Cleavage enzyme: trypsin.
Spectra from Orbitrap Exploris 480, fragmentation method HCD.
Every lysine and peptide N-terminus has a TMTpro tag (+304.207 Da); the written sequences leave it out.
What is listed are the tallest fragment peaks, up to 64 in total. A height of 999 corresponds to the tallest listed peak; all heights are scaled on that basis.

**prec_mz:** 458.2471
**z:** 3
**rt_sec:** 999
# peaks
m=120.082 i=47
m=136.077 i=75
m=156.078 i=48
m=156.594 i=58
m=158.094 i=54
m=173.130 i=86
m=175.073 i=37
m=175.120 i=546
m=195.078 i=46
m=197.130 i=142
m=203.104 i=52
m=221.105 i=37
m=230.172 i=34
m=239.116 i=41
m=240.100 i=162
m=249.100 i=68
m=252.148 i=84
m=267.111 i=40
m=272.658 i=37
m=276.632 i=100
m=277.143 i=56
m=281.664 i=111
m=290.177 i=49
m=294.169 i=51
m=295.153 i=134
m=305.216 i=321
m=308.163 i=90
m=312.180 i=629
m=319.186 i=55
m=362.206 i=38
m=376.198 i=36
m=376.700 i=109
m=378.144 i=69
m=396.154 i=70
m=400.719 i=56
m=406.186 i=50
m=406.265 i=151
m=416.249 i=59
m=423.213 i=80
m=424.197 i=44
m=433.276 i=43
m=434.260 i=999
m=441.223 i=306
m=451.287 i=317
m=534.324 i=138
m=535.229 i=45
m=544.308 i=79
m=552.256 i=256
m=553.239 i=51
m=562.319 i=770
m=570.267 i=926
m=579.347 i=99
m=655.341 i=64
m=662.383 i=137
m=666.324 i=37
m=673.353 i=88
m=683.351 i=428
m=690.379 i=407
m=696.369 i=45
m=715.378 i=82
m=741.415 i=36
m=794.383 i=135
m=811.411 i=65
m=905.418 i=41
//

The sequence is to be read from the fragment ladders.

The precursor ion (m/z 458.2471, charge 3+) has a neutral mass of 1371.719 Da.

y series | from C-terminus | start H2O + H+ (19.018):
y1 175.120: +156.102 = R
y2 312.180: +137.060 = H
y3 441.223: +129.043 = E
y4 570.267: +129.044 = E
y5 683.351: +113.084 = L/I
y6 811.411: +128.060 = Q
End of the y ladder to MH+: 561.32 = possibly A + W, or E + Q, after taking off the terminal +304.21 (order not shown)

b ladder from the N-terminus, baseline proton = 1.007:
b1 434.260: +433.253 = E with the terminal +304.21
b2 562.319: +128.059 = Q
b3 690.379: +128.060 = Q

The match is EQQIEEHR (calculated mass 1371.707 Da). Caveat: nothing in these steps tells L from I.

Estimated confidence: 99%
Assignments: y2 2+ (156.594), y1-NH3 (158.094), y1 (175.120), int(EH-CO) (239.116), int(EH-H2O) (249.100), int(EH) (267.111), y4-H2O 2+ (276.632), y2-H2O (294.169), y2-NH3 (295.153), tag ion (305.216), y2 (312.180), int(EEH-H2O) (378.144), int(EEH) (396.154), a1 (406.265), y3-H2O (423.213), y3-NH3 (424.197), b1 (434.260), y3 (441.223), a2 (534.324), b2-H2O (544.308), y4-H2O (552.256), y4-NH3 (553.239), b2 (562.319), y4 (570.267), a3 (662.383), y5-NH3 (666.324), b3-NH3 (673.353), y5 (683.351), b3 (690.379), y6-NH3 (794.383), y6 (811.411)